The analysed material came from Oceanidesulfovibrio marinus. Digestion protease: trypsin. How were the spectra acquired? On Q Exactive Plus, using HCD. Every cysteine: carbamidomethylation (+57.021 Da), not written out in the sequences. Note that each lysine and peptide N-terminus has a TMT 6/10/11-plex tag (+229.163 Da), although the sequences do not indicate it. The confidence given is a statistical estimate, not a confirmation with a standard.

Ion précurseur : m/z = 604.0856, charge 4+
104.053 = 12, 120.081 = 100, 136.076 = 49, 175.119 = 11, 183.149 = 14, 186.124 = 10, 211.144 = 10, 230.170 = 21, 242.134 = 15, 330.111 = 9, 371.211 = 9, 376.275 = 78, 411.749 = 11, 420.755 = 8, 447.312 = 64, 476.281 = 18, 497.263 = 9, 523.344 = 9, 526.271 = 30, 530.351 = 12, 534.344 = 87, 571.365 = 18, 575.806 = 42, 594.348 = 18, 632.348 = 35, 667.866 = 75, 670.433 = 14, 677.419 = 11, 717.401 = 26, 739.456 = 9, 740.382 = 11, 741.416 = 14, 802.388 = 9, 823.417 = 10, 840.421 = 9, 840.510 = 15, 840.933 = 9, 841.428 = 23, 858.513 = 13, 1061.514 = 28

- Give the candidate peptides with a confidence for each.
  #1 VGADQVHDVIAVMDTVSAK: 99%

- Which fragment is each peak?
  104.053 immonium M, 230.170 intact tag, 376.275 y1, 447.312 y2, 526.271 b8^2, 534.344 y3, 575.806 b9^2, 632.348 b10^2, 667.866 b11^2, 717.401 b12^2
Probably mixed in: VELVSTPLFM(ox)AK/3 at m/z 603.69, with 571.365 b3, 594.348 y3, 670.433 b4, 741.416 y4, 858.513 b6